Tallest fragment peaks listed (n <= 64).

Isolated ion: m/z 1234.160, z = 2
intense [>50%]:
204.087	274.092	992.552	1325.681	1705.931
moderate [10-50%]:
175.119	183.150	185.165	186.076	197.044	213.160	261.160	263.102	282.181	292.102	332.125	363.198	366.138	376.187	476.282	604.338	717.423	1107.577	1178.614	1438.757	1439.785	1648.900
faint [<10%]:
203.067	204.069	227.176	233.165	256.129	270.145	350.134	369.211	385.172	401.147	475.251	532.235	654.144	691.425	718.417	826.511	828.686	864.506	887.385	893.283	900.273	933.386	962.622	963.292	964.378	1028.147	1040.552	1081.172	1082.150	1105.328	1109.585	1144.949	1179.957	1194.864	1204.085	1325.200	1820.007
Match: VLFDSSIGPLLFADQFLQLSTR
Match probability: 0.99
Mods: none
Theoretical neutral mass: 2466.3159 Da
Share of listed intensity explained: 49%
Cleavages seen: 14 of 21
Source protein: Maltase-glucoamylase (MGAM, O43451)
Location: 236-257
Observed mass: 2466.305 Da
Peak labels:
175.119 → y1
363.198 → y3
476.282 → y4
604.338 → y5
717.423 → y6
992.552 → y8
1107.577 → y9
1178.614 → y10
1325.681 → y11
1438.757 → y12
1648.900 → y14
1705.931 → y15
213.160 → b2
475.251 → b4
185.165 → a2
203.067 → internal-DS
227.176 → internal-LL
233.165 → internal-LF-CO
261.160 → internal-LF
263.102 → internal-FD
332.125 → internal-FDS-H2O
350.134 → internal-FDS
376.187 → internal-LFD

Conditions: The analysed material came from Homo sapiens. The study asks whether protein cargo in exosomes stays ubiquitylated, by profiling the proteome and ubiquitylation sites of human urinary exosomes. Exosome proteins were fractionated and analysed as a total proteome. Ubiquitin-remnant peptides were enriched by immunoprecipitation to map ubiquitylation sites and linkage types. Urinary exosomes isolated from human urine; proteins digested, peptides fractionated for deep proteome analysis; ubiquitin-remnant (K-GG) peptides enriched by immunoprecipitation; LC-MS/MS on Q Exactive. Conditions of this sample: material: urinary exosomes. Protease: trypsin. Fragmented using HCD.